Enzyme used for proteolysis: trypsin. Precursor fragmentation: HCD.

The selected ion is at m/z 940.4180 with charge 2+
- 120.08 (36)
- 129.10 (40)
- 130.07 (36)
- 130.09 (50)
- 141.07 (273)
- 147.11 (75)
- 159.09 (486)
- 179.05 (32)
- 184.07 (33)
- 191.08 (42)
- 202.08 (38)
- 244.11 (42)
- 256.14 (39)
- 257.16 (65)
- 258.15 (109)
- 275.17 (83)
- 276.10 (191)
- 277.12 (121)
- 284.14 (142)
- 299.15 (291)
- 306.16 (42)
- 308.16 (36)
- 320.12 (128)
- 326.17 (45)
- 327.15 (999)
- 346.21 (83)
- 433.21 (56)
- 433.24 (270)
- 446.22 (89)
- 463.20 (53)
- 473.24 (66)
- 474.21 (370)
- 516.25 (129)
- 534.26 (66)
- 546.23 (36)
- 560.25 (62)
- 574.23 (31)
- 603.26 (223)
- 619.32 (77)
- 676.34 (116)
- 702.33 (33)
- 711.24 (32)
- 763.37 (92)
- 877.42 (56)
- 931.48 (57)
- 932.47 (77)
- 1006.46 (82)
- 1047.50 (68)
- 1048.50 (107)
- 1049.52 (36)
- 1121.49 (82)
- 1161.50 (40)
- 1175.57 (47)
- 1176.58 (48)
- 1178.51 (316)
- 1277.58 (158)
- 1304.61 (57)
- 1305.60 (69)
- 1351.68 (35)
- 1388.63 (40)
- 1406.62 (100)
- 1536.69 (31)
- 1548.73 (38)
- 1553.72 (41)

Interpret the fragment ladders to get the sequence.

With a charge of 2+, the precursor at m/z 940.4180 amounts to 1878.821 Da as a neutral molecule.

y series, read from the C-terminus, starting from water plus a proton (19.018):
y1 147.11: +128.09 = K
y2 275.17: +128.06 = Q
y3 346.21: +71.04 = A
y4 433.24: +87.03 = S
y5 619.32: +186.08 = W
y6 676.34: +57.02 = G
y7 763.37: +87.03 = S
y8 877.42: +114.05 = N
y9 1006.46: +129.04 = E
y10 1121.49: +115.03 = D
y11 1178.51: +57.02 = G
y12 1277.58: +99.07 = V
y13 1406.62: +129.04 = E
Last y ion to whole peptide (MH+): 473.21 = residues left unassigned

We read the b series from the N-terminus, starting from a proton (1.007):
b1 141.07: +140.06 = P with the terminal +43.01
b2 327.15: +186.08 = W
b3 474.21: +147.06 = F
b4 603.26: +129.05 = E
b5 702.33: +99.07 = V

The peptide in the match is [Carbamyl]-PWFEVGDENSGWSAQK, at 1878.817 Da by calculation.

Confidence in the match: confident
Fragment matches:
120.08,imm(F)
129.10,y1-H2O
130.09,y1-NH3
141.07,b1
147.11,y1
159.09,imm(W)
184.07,int. NS-H2O
202.08,int. NS
244.11,int. GW
257.16,y2-H2O
258.15,y2-NH3
275.17,y2
277.12,int. FE
299.15,a2
327.15,b2
346.21,y3
433.21,int. FEVG
433.24,y4
446.22,a3
463.20,int. WFE
474.21,b3
603.26,b4
619.32,y5
676.34,y6
702.33,b5
763.37,y7
877.42,y8
1006.46,y9
1121.49,y10
1178.51,y11
1277.58,y12
1406.62,y13